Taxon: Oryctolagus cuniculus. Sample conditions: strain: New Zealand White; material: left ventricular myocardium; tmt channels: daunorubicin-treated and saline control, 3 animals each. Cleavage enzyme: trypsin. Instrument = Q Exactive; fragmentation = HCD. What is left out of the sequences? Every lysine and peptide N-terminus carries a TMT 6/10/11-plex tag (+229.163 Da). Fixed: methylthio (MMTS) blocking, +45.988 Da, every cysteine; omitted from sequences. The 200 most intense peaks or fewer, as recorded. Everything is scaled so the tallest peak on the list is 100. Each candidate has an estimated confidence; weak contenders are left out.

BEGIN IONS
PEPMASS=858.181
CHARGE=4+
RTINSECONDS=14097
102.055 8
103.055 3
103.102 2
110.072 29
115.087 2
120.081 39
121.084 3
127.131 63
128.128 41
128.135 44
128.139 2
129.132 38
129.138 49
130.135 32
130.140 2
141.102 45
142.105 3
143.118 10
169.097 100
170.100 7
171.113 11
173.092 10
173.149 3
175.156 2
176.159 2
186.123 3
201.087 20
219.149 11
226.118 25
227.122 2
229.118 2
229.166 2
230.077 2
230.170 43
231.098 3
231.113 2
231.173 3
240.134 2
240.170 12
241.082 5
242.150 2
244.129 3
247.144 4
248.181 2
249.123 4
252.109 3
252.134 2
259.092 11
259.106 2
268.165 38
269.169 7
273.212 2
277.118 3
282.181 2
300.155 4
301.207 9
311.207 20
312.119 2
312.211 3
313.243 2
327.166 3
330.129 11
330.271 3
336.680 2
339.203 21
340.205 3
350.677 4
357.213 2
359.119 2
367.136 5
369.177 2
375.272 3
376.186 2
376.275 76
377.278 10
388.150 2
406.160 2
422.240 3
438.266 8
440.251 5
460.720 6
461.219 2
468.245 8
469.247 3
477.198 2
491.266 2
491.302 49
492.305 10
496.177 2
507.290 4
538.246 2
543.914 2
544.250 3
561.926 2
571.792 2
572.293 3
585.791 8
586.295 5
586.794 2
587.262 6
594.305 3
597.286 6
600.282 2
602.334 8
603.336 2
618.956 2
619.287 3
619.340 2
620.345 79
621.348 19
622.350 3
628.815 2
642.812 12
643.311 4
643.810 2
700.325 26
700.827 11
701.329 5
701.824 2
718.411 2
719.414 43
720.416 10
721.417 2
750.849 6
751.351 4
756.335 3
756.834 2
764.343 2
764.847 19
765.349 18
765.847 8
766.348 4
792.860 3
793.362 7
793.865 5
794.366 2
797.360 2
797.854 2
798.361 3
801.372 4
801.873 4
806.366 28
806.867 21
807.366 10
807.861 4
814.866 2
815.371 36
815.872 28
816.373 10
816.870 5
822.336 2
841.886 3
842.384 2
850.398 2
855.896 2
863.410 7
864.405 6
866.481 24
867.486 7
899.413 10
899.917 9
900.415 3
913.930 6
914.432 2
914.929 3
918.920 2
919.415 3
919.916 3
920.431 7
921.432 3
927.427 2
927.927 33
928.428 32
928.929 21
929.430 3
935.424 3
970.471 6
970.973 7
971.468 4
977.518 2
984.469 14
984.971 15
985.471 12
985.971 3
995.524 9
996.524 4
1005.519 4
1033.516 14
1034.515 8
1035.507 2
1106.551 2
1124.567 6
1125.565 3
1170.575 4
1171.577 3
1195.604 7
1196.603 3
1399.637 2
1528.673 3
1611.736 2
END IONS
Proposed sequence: AHCIYGLHNDETPAGLPAVAEEFVEDK (0.99)
Molecular formula: C146[13C]8H235N35[15N]2O47S2 | Bond coverage: 23 of 26 | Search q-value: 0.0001 | Species: Oryctolagus cuniculus
Fragment assignments: y1 +K 376.275, y2 +D 491.302, y3 +E 620.345, y4 +V 719.414, y5 +F 866.481, y6 +E 995.524, y7 +E 1124.567, y8 +A 1195.604, b1 +A 301.207, b2 +H 438.266, b3 +C 587.262, b4 2+ +I 350.677, b5 +Y 863.410, b6 +G 920.431, b6 2+ 460.720, b7 +L 1033.516, b8 +H 1170.575, b8 2+ 585.791, b9 2+ +N 642.812, b10 +D 1399.637, b10 2+ 700.325, b11 2+ +E 764.847, b12 2+ +T 815.371, b12 3+ 543.914, b14 2+ +PA 899.413, b15 2+ +G 927.927, b15 3+ 618.956, b16 2+ +L 984.469, y3-H2O 602.334, y6-H2O 977.518, y7-H2O 1106.551, b11-NH3 2+ 756.335, b12-H2O 1611.736, b12-H2O 2+ 806.366, b15-H2O 2+ 918.920, b15-NH3 2+ 919.415, a1 273.212, a7 1005.519, internal-PA-CO 141.102, internal-GL-CO 143.118, internal-PA 169.097, internal-GL 171.113, internal-AE-CO 173.092, internal-AE 201.087, internal-FV-CO 219.149, internal-PAG 226.118, internal-VE 229.118, internal-ND 230.077, internal-ET 231.098, internal-EE-H2O 241.082, internal-AGL 242.150, internal-FV 247.144, internal-EF-CO 249.123, internal-HN 252.109, internal-EE 259.092, internal-EF-H2O 259.106, internal-GLP 268.165, internal-EF 277.118, internal-LPA 282.181, internal-VAE 300.155, internal-AEE-H2O 312.119, internal-TPAG 327.166, internal-AEE 330.129, internal-PAGL 339.203, internal-NDE 359.119, internal-HND 367.136, internal-EFV 376.186, internal-EEF-H2O 388.150, internal-EEF 406.160, internal-PAVAE 468.245, internal-AEEF 477.198, internal-HNDE 496.177, internal-PAGLPA 507.290, internal-PAVAEE 597.286, E immonium 102.055, H immonium 110.072, F immonium 120.081, tag ion 230.170, reporter 127.131, reporter 128.128, reporter 128.135, reporter 128.139, reporter 129.132, reporter 129.138, reporter 130.135, reporter 130.140, F immonium isotope 121.084, internal-PA-CO isotope 142.105, internal-PA isotope 170.100, internal-PAG isotope 227.122, tag ion isotope 231.173, internal-GLP isotope 269.169, internal-PAGL isotope 340.205, y1 isotope 377.278, b6 2+ isotope 461.219, internal-PAVAE isotope 469.247, y2 isotope 492.305, b12 3+ isotope 544.250, b8 2+ isotope 586.295, b8 2+ 2nd isotope 586.794, y3-H2O isotope 603.336, b15 3+ isotope 619.287, y3 isotope 621.348, y3 2nd isotope 622.350, b9 2+ isotope 643.311, b9 2+ 2nd isotope 643.810, b10 2+ isotope 700.827, b10 2+ 2nd isotope 701.329, b10 2+ 3rd isotope 701.824, y4 isotope 720.416, y4 2nd isotope 721.417, b11-NH3 2+ isotope 756.834, b11 2+ isotope 765.349, b11 2+ 2nd isotope 765.847, b11 2+ 3rd isotope 766.348, b12-H2O 2+ isotope 806.867, b12-H2O 2+ 2nd isotope 807.366, b12-H2O 2+ 3rd isotope 807.861, b12 2+ isotope 815.872, b12 2+ 2nd isotope 816.373, b12 2+ 3rd isotope 816.870, y5 isotope 867.486, b14 2+ isotope 899.917, b14 2+ 2nd isotope 900.415, b15-NH3 2+ isotope 919.916, b6 isotope 921.432, b15 2+ isotope 928.428, b15 2+ 2nd isotope 928.929, b15 2+ 3rd isotope 929.430, b16 2+ isotope 984.971, b16 2+ 2nd isotope 985.471, b16 2+ 3rd isotope 985.971, y6 isotope 996.524, b7 isotope 1034.515, y7 isotope 1125.565, b8 isotope 1171.577, y8 isotope 1196.603